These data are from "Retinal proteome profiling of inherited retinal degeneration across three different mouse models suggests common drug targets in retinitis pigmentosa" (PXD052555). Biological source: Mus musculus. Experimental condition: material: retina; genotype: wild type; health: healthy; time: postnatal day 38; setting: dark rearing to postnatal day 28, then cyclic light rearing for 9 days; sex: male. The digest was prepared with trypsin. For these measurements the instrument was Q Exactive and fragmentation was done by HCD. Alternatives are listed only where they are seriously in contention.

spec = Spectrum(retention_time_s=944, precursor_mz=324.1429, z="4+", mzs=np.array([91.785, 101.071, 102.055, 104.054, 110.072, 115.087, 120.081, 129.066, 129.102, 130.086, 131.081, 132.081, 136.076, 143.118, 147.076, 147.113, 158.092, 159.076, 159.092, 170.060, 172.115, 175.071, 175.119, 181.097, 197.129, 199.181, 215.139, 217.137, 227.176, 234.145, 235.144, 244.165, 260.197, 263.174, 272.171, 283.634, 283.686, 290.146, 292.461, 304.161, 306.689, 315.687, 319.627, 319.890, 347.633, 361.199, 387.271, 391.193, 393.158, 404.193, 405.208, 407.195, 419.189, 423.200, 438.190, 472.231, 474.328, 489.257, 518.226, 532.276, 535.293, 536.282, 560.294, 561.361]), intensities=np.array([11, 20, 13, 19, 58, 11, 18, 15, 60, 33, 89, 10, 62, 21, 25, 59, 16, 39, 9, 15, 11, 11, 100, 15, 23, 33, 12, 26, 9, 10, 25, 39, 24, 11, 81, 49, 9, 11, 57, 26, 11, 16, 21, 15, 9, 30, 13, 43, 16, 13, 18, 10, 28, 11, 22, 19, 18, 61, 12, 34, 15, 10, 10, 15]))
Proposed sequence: no reliable match
Precursor neutral mass: 1292.542 Da